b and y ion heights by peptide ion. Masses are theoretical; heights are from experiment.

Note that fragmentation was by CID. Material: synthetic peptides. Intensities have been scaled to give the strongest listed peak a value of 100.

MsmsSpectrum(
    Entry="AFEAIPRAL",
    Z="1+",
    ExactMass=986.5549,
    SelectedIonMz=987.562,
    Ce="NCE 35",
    productMz=[348.155,359.240,419.193,456.293,532.277,569.377,629.329,640.414,769.457,785.430,856.468,916.525],
    relInt=[4,1,10,24,4,4,1,100,3,29,12,1],
    label=["b3","y3","b4","y4","b5","y5","b6","y6","y7","b7","b8","y8"]
)

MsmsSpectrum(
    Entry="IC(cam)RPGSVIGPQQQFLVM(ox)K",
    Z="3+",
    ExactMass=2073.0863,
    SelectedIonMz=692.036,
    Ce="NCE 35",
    productMz=[197.112,274.122,294.148,327.188,336.168,385.703,391.217,393.217,430.223,442.245,455.247,470.755,506.301,519.276,519.282,527.276,567.802,583.311,584.297,596.313,647.340,653.369,671.329,702.389,711.370,745.905,770.398,774.416,781.428,784.904,841.446,883.482,900.993,909.486,940.503,964.498,981.008,1037.545,1037.556,1134.598,1165.615,1191.619,1293.673,1304.703,1547.825,1568.800],
    relInt=[1,1,10,1,1,5,1,16,9,19,2,11,14,3,3,5,85,15,7,100,24,47,22,4,20,2,25,1,20,27,46,62,12,20,41,29,5,3,3,9,2,17,1,1,1,1],
    label=["y3^2+","b2","y2","y5^2+","b6^2+","b7^2+","y6^2+","y3","b3","b8^2+","y7^2+","b9^2+","y4","y8^2+","b10^2+","b4","y9^2+","b11^2+","b5","y10^2+","b12^2+","y5","b6","y12^2+","b13^2+","y13^2+","b7","y14^2+","y6","b14^2+","b15^2+","b8","y16^2+","y7","b9","b17^2+","y17^2+","y8","b10","y9","b11","y10","b12","y11","y14","b14"]
)

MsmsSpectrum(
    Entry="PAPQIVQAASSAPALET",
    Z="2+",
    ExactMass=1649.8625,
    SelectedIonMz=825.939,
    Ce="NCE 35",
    productMz=[249.108,266.150,362.192,394.208,433.229,507.293,530.282,601.319,606.361,688.351,734.420,775.383,805.457,846.420,876.494,917.457,963.526,1045.516,1050.558,1121.595,1144.584,1218.648,1257.668,1289.685,1385.727,1402.769,1482.780,1531.812],
    relInt=[1,1,2,4,1,13,94,60,35,32,28,66,22,15,82,18,37,28,66,100,9,1,1,8,1,15,1,1],
    label=["y2","b3","y3","b4","y4","b5","y5","y6","b6","y7","b7","y8","b8","y9","b9","y10","b10","y11","b11","b12","y12","b13","y13","b14","y14","b15","y15","b16"]
)

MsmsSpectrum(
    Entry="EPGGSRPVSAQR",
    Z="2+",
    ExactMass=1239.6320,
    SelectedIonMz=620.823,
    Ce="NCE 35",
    productMz=[175.119,227.103,284.124,303.178,341.146,341.169,374.215,407.238,461.247,479.265,507.776,556.302,560.315,584.279,657.368,681.331,780.400,813.469,867.432,938.469,1066.528,1111.597],
    relInt=[1,1,1,1,1,1,1,1,1,1,4,100,1,1,5,1,1,1,1,1,2,1],
    label=["y1","b2","b3","y2","b4","b7^2+","y3","y7^2+","y4","y9^2+","y10^2+","y11^2+","y5","b6","y6","b7","b8","y7","b9","b10","b11","y11"]
)

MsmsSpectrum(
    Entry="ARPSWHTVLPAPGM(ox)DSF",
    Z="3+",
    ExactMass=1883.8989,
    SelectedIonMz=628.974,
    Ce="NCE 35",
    productMz=[228.146,253.118,299.658,325.198,368.145,368.188,412.230,418.712,468.246,524.788,572.202,608.833,644.306,657.359,669.255,685.870,735.369,737.345,740.292,759.388,816.901,836.416,837.345,860.417,907.438,935.485,950.429,1048.569,1049.497,1145.621,1150.545,1216.659],
    relInt=[1,1,1,1,1,1,1,1,4,25,1,100,1,2,32,1,1,1,1,8,8,1,8,14,1,1,1,1,1,1,1,1],
    label=["b2","y2","b5^2+","b3","y3","b6^2+","b4","b7^2+","b8^2+","b9^2+","y5","b11^2+","y12^2+","b12^2+","y6","b13^2+","b6","y13^2+","y7","b14^2+","b15^2+","b7","y8","b16^2+","y16^2+","b8","y9","b9","y10","b10","y11","b11"]
)